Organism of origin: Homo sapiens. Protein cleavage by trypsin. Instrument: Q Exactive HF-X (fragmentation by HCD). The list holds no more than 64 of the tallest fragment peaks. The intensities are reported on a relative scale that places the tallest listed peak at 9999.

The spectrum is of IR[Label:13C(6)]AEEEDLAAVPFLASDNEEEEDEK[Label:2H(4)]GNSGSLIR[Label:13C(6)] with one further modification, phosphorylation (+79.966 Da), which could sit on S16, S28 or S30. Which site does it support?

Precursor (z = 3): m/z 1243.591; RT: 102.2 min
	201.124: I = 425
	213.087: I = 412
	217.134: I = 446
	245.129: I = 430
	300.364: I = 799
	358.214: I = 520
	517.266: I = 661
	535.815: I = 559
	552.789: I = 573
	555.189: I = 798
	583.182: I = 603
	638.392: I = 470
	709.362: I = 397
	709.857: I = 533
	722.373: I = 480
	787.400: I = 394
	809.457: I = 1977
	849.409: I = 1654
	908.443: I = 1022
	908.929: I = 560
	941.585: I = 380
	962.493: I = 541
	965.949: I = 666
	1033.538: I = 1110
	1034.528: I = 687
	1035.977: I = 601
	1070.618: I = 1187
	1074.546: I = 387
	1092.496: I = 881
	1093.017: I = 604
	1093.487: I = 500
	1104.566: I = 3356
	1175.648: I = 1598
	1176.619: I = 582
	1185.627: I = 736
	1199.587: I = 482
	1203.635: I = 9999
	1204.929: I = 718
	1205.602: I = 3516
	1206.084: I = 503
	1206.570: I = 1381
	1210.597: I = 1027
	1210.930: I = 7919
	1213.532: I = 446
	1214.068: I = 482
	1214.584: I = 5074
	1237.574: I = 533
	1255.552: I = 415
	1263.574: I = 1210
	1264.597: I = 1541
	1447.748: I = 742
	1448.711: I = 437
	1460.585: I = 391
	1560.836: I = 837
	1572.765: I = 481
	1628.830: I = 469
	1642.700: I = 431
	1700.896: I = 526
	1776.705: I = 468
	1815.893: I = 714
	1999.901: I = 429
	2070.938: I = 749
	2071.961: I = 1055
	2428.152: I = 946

The modification must be on S16, not on S28, to fit y8 at 809.457, y16^2+ at 908.443 and y10 at 1070.618. Checked against y8 at 809.457, y16^2+ at 908.443 and y10 at 1070.618: S16 fits, no fit for S30. Localized to S16: IR[Label:13C(6)]AEEEDLAAVPFLAS[Phospho]DNEEEEDEK[Label:2H(4)]GNSGSLIR[Label:13C(6)].

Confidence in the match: firm
Peaks accounted for: internal SL (201.12), internal PF-28 (217.13), internal PF (245.13), internal PFL (358.21), b9^2+ (517.27), y10^2+ (535.82), b10^2+ (552.79), y6 (638.39), y13^2+ (722.37), y8 (809.46), b7 (849.41), y16^2+ (908.44), y9 (941.59), b8 (962.49), y17^2+ (965.95), b9 (1033.54), y19-98^2+ (1035.98), y10 (1070.62), b10 (1104.57), y11 (1185.63), b11 (1203.64), precursor-98^3+ (1210.93), y22-98^2+ (1214.58), precursor-18^3+ (1237.57), y22^2+ (1263.57), b13 (1447.75), b14 (1560.84), y14 (1572.77), b16-98 (1700.90), y16 (1815.89), y18-98 (1999.90), y19-98 (2070.94), y22-98 (2428.15)